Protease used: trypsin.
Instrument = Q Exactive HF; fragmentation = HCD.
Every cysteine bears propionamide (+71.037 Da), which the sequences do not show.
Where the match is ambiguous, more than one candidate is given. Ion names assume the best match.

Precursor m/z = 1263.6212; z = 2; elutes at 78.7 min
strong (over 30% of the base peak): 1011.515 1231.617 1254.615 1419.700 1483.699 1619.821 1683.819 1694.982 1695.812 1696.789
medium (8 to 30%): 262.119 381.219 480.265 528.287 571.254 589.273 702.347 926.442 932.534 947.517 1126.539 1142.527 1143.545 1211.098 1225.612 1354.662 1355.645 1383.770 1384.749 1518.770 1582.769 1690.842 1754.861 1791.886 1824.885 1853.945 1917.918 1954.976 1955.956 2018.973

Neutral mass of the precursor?
First m/z − 1.00728, then × 2: 2525.228 Da.

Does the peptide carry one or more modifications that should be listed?
Yes, the peptide has oxidation on M17.

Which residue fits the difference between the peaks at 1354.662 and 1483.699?
The match is glutamate (E): gap 129.037, residue mass 129.043.

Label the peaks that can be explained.
262.119 → b3
381.219 → y3
926.442 → b9-H2O
947.517 → y9-CH4SO
1011.515 → y9
1126.539 → y10
1225.612 → y11
1231.617 → precursor-CH4SO 2+
1254.615 → precursor-H2O 2+
1354.662 → y12
1419.700 → y13-CH4SO
1483.699 → y13
1518.770 → y14-CH4SO
1582.769 → y14
1619.821 → y15-CH4SO
1683.819 → y15
1754.861 → y16
1917.918 → y17
1954.976 → y18-CH4SO
2018.973 → y18

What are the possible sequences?
1. GFGFVTYATVEEVDAAM[+15.9949]NARPHK [probable, 90%]